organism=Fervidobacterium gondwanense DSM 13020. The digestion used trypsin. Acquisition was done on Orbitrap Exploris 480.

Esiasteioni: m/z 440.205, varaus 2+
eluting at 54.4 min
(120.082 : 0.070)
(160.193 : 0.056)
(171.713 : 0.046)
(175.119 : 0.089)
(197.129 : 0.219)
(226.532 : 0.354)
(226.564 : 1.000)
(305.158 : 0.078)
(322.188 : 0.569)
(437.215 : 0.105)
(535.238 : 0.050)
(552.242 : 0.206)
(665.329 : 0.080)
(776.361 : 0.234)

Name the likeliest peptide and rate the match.
MPVDDFR
ID confidence: 99%

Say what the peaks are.
immonium F 120.08; y(1)+ 175.12; y(2)-NH3+ 305.16; y(2)+ 322.19; y(3)+ 437.22; y(4)+ 552.24

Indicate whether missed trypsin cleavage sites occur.
It has none.

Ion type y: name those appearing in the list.
y1, y2, y3 and y4.